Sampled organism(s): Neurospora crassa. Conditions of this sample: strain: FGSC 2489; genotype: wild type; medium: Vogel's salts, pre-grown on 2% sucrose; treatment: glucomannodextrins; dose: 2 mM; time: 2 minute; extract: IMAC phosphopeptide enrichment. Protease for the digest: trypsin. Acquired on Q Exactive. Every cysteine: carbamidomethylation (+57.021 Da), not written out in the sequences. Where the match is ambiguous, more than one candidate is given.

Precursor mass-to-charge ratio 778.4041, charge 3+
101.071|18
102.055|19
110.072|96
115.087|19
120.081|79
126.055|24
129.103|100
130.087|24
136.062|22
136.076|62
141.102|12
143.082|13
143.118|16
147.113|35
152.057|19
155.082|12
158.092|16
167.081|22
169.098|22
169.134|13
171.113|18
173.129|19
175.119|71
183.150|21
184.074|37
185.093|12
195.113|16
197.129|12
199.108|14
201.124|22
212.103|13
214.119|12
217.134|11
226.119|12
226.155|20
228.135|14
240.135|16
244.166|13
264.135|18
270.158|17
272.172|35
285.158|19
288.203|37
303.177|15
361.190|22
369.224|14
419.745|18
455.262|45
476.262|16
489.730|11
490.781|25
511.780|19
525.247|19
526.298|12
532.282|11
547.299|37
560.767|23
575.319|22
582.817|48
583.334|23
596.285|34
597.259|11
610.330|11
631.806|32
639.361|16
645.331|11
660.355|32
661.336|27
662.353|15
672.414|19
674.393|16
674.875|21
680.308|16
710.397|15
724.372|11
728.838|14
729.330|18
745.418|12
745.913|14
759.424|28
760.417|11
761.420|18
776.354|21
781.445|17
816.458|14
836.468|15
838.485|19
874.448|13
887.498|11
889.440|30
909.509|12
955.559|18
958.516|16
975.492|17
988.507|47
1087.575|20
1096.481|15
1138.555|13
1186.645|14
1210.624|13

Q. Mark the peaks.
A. 147.113 [y1], 575.319 [y6], 674.393 [y7], 745.418 [y8], 816.458 [y9], 887.498 [y10], 958.516 [y11], 489.730 [b7^2], 525.247 [b8^2], 560.767 [b9^2], 596.285 [b10^2], 631.806 [b11^2], 129.103 [y1-18], 130.087 [y1-17], 201.124 [y2-17], 476.262 [b8-98^2], 511.780 [b9-98^2], 547.299 [b10-98^2], 582.817 [b11-98^2], 639.361 [b12-98^2], 674.875 [b13-98^2], 710.397 [b14-98^2], 745.913 [b15-98^2], 781.445 [b16-98^2], 214.119 [int. AAA], 228.135 [int. AVG], 285.158 [int. VGQ], 101.071 [immonium Q], 102.055 [immonium E]

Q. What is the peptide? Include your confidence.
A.
* RQS(ph)REQLAAAALAAAAVGQTAAK 99%

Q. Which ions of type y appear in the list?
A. y1, y6, y7, y8, y9, y10 and y11.